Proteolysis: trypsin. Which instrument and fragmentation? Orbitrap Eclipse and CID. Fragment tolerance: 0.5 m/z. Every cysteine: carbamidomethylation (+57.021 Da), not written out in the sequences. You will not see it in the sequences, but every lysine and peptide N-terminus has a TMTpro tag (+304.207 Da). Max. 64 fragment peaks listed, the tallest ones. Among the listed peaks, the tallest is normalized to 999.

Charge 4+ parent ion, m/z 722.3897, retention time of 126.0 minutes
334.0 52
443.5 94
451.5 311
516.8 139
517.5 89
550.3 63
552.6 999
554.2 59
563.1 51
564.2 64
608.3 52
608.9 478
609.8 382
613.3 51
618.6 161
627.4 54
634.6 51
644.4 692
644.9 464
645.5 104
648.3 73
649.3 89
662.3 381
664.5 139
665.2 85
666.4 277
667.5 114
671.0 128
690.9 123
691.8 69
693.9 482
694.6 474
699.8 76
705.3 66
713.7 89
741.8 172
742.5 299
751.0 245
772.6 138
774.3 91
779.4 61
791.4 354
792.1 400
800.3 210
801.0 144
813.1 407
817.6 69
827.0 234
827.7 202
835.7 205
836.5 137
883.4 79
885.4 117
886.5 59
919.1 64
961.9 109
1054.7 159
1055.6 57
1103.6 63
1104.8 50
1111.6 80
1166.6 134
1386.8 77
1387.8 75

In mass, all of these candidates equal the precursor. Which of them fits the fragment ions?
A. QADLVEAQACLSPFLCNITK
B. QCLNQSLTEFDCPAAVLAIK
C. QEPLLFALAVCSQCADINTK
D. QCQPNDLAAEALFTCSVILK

The answer is C. Matched b and y ions by option: 5 for A, 2 for B, 15 for C and 3 for D.

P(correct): 0.99
Assignments: y3²⁺ 334.0; b5²⁺ 443.5; y1 451.5; y2 552.6; b8²⁺ 608.9; y8²⁺ 627.4; y3 666.4; y3+i 667.5; y9²⁺ 671.0; b10²⁺ 693.9; y10²⁺ 751.0; b4 772.6; b11²⁺ 774.3; y4 779.4; b12²⁺ 817.6; y14-H2O²⁺ 919.1; b14²⁺ 961.9; b16²⁺ 1054.7; b7 1103.6; b7+i 1104.8; b10 1386.8; b10+i 1387.8